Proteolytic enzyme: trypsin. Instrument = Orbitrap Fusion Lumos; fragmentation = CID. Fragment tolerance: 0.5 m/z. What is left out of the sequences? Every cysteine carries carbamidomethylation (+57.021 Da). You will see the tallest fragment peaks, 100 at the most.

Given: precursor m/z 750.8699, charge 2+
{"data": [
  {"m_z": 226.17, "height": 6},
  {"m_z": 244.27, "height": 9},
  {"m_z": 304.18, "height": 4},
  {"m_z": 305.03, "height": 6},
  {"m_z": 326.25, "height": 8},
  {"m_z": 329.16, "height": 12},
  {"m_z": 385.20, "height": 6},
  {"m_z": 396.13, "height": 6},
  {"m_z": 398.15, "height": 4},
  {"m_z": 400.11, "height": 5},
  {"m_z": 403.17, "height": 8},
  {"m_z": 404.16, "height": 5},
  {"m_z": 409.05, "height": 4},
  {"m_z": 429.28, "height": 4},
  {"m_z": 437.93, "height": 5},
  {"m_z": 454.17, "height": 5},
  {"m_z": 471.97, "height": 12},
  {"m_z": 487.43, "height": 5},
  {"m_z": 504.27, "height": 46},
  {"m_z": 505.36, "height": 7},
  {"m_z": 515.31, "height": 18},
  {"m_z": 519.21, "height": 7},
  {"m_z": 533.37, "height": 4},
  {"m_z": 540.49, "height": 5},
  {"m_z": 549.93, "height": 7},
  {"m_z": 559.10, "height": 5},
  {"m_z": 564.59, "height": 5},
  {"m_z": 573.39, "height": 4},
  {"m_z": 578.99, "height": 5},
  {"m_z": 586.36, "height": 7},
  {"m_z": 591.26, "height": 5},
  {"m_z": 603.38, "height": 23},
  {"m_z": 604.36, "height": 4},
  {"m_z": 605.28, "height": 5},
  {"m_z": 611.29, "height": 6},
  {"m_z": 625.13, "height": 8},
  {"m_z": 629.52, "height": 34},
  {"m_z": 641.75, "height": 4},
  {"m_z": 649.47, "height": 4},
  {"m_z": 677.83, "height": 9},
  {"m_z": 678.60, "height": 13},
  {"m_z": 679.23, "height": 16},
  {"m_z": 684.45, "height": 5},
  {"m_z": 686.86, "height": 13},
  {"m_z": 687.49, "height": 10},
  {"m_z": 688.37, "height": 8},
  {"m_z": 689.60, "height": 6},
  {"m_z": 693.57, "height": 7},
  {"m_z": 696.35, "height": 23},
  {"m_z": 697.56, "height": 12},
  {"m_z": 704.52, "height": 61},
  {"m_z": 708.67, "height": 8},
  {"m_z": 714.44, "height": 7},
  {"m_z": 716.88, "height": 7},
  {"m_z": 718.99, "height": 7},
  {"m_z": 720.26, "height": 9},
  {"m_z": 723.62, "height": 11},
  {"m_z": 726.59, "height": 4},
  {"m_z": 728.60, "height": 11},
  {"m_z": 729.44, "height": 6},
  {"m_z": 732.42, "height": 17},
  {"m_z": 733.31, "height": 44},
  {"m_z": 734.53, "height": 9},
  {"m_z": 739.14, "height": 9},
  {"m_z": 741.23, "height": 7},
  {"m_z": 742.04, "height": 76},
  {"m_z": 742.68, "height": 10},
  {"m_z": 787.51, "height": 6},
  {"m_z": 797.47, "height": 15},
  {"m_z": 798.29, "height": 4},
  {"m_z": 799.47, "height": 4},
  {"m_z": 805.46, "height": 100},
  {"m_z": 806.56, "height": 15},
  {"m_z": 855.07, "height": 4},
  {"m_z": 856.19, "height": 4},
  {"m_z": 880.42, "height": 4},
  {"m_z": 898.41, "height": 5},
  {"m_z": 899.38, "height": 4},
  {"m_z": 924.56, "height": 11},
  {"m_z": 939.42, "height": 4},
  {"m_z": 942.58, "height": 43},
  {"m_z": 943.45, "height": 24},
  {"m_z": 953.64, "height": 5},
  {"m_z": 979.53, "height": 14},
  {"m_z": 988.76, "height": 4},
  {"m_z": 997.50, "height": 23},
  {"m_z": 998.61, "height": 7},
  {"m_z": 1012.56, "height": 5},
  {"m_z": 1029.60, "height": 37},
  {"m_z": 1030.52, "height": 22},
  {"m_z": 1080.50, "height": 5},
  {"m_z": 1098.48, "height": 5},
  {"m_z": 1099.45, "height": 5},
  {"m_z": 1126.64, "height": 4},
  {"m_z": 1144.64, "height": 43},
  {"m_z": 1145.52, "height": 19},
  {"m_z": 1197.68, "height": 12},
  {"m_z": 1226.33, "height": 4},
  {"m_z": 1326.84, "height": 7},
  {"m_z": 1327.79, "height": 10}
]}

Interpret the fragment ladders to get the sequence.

Charge 2+ and m/z 750.8699 put the neutral mass of the precursor at 1499.725 Da.

In the y series, reading runs from the C-terminus and begins at water plus a proton (19.018):
y2 304.18: +285.16 = a mass that would fit E + R, or V + W
y4 504.27: +200.09 = a mass that would fit A + E, or L/I + S, or T + V
y5 603.38: +99.11 = V
y6 704.52: +101.14 = T
y7 805.46: +100.94 = T
y8 942.58: +137.12 = H
y9 1029.60: +87.02 = S
y10 1144.64: +115.04 = D
From the last y ion up to MH+: 356.09 = residues not identified by this step

b series read N-terminus first; origin at a proton (1.007):
b(n) 244.27: +243.26 = a mass that would fit D + K/Q, or E + N, or G + W, or R + S
b(n) 696.35: +452.08 = residues not identified by this step
b(n) 797.47: +101.12 = T
b(n) 898.41: +100.94 = T
b(n) 997.50: +99.09 = V
b(n) 1098.48: +100.98 = T
b(n) 1197.68: +99.20 = V
Step from the last b ion to MH+ less water: 285.04 = a mass that would fit E + R, or V + W

Given the precursor mass, the b ion at 244.27 and the y ion at 1144.64 break bonds that are 112.83 apart: L/I

Sequence with mass gaps: [243.26]LDSHTTVTV[285.16]. L is written for L/I.

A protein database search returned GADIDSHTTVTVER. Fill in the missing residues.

The gap of 243.26 is GAD, calculated 243.086.
The gap of 285.16 is ER, calculated 285.144.
The peptide's calculated mass is 1499.722 Da.

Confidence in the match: 0.99
Marked peaks:
  226.17 b3-H2O
  244.27 b3
  304.18 y2
  329.16 a4
  385.20 y3-H2O
  454.17 b5-H2O
  471.97 y8²⁺
  504.27 y4
  505.36 y4+i
  515.31 y9²⁺
  586.36 y5-NH3
  603.38 y5
  604.36 y5+i
  629.52 y11²⁺
  686.86 y12²⁺
  696.35 b7
  704.52 y6
  742.04 prec-H2O²⁺
  787.51 y7-H2O
  797.47 b8
  798.29 b8+i
  805.46 y7
  806.56 y7+i
  880.42 b9-H2O
  898.41 b9
  899.38 b9+i
  924.56 y8-H2O
  942.58 y8
  943.45 y8+i
  979.53 b10-H2O
  997.50 b10
  998.61 b10+i
  1012.56 y9-NH3
  1029.60 y9
  1030.52 y9+i
  1080.50 b11-H2O
  1098.48 b11
  1126.64 y10-H2O
  1144.64 y10
  1145.52 y10+i
  1197.68 b12